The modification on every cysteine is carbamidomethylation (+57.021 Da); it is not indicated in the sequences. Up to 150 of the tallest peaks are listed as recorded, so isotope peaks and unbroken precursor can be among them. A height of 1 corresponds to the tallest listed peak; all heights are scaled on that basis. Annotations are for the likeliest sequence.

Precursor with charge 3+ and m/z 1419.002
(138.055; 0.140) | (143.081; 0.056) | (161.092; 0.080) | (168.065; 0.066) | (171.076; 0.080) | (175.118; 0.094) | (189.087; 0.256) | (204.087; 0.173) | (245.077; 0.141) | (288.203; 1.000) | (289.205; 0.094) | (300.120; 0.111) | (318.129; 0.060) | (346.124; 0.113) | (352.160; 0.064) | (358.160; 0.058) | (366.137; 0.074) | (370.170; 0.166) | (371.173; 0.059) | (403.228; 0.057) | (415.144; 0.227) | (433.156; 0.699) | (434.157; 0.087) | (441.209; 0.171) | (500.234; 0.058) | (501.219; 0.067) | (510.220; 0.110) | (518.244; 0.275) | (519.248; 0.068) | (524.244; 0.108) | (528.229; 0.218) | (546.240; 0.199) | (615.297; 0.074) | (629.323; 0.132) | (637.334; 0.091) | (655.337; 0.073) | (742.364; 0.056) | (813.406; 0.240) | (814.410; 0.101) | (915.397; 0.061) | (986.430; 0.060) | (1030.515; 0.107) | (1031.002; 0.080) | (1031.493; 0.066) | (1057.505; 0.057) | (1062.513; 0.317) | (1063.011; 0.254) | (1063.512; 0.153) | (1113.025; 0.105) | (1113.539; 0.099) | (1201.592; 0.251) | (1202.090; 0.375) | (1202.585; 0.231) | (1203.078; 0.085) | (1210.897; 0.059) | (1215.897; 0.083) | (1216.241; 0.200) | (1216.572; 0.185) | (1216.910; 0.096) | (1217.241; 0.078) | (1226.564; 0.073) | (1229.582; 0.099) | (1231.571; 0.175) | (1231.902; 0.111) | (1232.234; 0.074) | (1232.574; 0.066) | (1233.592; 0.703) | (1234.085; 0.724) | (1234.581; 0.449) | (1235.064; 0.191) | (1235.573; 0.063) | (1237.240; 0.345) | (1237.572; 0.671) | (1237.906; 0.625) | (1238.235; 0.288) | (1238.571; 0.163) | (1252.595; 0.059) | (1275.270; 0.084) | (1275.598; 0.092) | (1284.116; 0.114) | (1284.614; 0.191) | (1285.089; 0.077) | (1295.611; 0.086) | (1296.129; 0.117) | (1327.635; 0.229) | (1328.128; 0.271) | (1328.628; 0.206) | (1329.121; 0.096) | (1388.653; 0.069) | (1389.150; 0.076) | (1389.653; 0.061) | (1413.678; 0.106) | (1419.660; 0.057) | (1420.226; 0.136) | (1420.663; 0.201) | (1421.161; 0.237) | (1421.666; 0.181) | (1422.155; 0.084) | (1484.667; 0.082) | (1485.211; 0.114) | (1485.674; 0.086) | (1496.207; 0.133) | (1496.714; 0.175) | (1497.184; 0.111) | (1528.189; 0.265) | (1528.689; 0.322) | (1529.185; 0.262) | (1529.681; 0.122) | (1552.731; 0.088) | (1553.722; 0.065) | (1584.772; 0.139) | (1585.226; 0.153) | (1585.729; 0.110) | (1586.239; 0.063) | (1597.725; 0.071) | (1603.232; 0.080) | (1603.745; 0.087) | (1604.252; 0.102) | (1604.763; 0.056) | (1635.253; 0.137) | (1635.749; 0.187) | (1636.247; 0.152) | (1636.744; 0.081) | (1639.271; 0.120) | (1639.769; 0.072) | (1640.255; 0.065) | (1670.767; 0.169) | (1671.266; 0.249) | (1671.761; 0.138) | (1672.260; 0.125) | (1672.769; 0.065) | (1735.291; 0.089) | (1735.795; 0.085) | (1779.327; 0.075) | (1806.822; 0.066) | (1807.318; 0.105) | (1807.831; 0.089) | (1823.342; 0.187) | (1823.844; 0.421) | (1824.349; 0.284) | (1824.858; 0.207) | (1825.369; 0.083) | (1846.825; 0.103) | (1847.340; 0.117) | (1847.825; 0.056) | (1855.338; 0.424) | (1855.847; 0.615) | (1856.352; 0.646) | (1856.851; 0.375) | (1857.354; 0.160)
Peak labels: y1 at 175.118, y2 at 288.203, y3 at 403.228, y5 at 629.323, y7 at 813.406, y11 at 1229.582, y11(2+) at 615.297, y13 at 1413.678, y15 at 1597.725, y19(2+) at 1062.513, y20(2+) at 1113.025, y23(2+) at 1233.592, y24(2+) at 1284.116, y25(2+) at 1327.635, y26(2+) at 1420.663, y27(2+) at 1484.667, y28(2+) at 1528.189, y29(2+) at 1584.772, y30(2+) at 1635.253, y31(2+) at 1670.767, y34(2+) at 1806.822, y35(2+) at 1855.338, b2 at 189.087, b3 at 318.129, b4 at 433.156, b5 at 546.240, b9 at 915.397, b10 at 986.430, y19-CH4SO(2+) at 1030.515, y23-CH4SO(2+) at 1201.592, y28-CH4SO(2+) at 1496.207, b2-H2O at 171.076, b3-H2O at 300.120, b4-H2O at 415.144, b5-H2O at 528.229, b32-H2O(2+) at 1639.271, a2 at 161.092, a5 at 518.244, int(ED) at 245.077, int(TED) at 346.124, int(EDL) at 358.160, int(PGSQ) at 370.170, int(WPS) at 371.173, int(PGSQA) at 441.209, y2 isotope at 289.205, b4 isotope at 434.157, a5 isotope at 519.248, y7 isotope at 814.410, y19(2+) isotope at 1063.011, y19(2+) 2nd isotope at 1063.512, y23-CH4SO(2+) isotope at 1202.090, y23-CH4SO(2+) 2nd isotope at 1202.585, y23-CH4SO(2+) 3rd isotope at 1203.078, y23(2+) isotope at 1234.085, y23(2+) 2nd isotope at 1234.581, y24(2+) isotope at 1284.614, y25(2+) isotope at 1328.128, y25(2+) 2nd isotope at 1328.628, y25(2+) 3rd isotope at 1329.121, y26(2+) isotope at 1421.161, y26(2+) 2nd isotope at 1421.666, y26(2+) 3rd isotope at 1422.155, y28-CH4SO(2+) isotope at 1496.714, y28(2+) isotope at 1528.689, y28(2+) 2nd isotope at 1529.185, y28(2+) 3rd isotope at 1529.681, y30(2+) isotope at 1635.749, y30(2+) 2nd isotope at 1636.247, y30(2+) 3rd isotope at 1636.744, b32-H2O(2+) isotope at 1639.769, y31(2+) isotope at 1671.266, y31(2+) 2nd isotope at 1671.761, y31(2+) 3rd isotope at 1672.260, y34(2+) isotope at 1807.318, y34(2+) 2nd isotope at 1807.831, y35(2+) isotope at 1855.847, y35(2+) 2nd isotope at 1856.352, y35(2+) 3rd isotope at 1856.851
Hits:
#1 STEDLPGSQATLSQWSTPGSTPSRWPSPSPTAM[+15.9949]PSPEDLR [0.99]
Modified residues: oxidation on M33
Molecular formula: C182H280N50O66S
Theoretical neutral mass: 4253.9811 Da
Explained intensity: 64%
Neutral mass: 4253.984 Da
Order taken from the database: S1-T2, G7-Q9, P18-S20, P22-W25, P26-S27, P28-S29, P30-M33, P34-S35, P36-E37

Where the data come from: The sample was prepared from Homo sapiens. Recorded for this sample: material: ejaculated spermatozoa. Proteolysis: trypsin. How were the ions fragmented? By HCD.